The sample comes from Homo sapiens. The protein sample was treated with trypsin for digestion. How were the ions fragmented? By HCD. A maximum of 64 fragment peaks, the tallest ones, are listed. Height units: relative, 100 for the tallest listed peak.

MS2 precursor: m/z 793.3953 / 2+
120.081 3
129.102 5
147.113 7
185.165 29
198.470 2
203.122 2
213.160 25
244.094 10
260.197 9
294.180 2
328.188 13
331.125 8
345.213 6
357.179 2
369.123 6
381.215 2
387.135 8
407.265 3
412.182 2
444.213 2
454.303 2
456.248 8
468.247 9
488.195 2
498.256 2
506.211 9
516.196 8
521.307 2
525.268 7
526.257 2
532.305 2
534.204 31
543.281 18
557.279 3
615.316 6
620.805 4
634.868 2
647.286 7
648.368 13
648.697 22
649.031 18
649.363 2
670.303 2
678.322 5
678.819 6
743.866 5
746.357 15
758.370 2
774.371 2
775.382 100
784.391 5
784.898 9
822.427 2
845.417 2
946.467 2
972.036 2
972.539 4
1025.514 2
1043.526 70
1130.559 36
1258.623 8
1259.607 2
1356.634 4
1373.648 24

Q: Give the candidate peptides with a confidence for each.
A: VLDQSPTVMFSSFK - probable

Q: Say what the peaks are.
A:
- 120.081: imm(F)
- 129.102: y1-H2O+
- 147.113: y1+
- 185.165: a2+
- 213.160: b2+
- 244.094: internal-DQ
- 294.180: y2+
- 328.188: b3+
- 331.125: internal-DQS
- 357.179: internal-LDQ
- 381.215: y3+
- 444.213: internal-LDQS
- 456.248: b4+
- 468.247: y4+
- 525.268: b5-H2O+
- 526.257: b5-NH3+
- 543.281: b5+
- 615.316: y5+
- 620.805: y11-H2O++
- 678.322: y12-H2O++
- 678.819: y12-NH3++
- 743.866: y13++
- 746.357: y6+
- 784.391: precursor-H2O++
- 784.898: precursor-NH3++
- 822.427: b8-H2O+
- 845.417: y7+
- 946.467: y8+
- 1025.514: y9-H2O+
- 1043.526: y9+
- 1130.559: y10+
- 1258.623: y11+
- 1356.634: y12-NH3+
- 1373.648: y12+

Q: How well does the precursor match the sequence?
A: The theoretical m/z is 793.4002, which gives an error of -6.1 ppm.

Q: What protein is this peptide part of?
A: Protein PRR14L (PRR14L, Q5THK1), residues 941 to 954.